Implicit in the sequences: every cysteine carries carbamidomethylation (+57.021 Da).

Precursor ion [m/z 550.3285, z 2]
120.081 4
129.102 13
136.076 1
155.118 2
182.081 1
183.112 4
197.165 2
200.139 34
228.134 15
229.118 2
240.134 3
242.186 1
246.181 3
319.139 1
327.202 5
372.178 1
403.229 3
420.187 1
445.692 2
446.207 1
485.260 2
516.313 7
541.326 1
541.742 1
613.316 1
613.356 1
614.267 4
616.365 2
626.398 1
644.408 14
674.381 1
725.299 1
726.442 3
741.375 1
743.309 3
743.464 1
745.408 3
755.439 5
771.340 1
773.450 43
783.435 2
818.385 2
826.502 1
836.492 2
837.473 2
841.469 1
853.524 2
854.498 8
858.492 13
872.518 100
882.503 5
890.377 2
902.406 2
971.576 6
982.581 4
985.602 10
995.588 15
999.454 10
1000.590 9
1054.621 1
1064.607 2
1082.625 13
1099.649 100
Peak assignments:
y3: 403.229
y4: 516.313
y5: 644.408
y6: 773.450
y7: 872.518
y8: 985.602
b2: 228.134
b3: 327.202
b7: 853.524
y2-18: 229.118
y5-18: 626.398
y6-18: 755.439
b7-17: 836.492
a2: 200.139
prec-18^2: 541.326
prec: 1099.649
int KL: 242.186
Leading candidate: NIVEKLREV
Probability correct: 99%
PTMs: none | Elemental formula: C48H86N14O15 | Monoisotopic mass: 1098.6397 Da | Explained intensity: 68% | Bonds covered: 7 of 8 | From protein: Tripartite motif-containing protein 5 (TRIM5, Q9C035) | Precursor neutral mass: 1098.642 Da | Order not fixed by the main ion series: E8-V9

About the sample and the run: Conditions of this sample: organism: Homo sapiens infected with Mycobacterium bovis BCG; strain: THP-1; material: macrophage-like cells (PMA-differentiated); treatment: infection with BCG-GFP; extract: HLA class I-bound peptides (W6/32 immunoprecipitation); fraction: pooled odd HPLC fractions. Enzyme: none (no digestion step). Instrument = Orbitrap Fusion Lumos.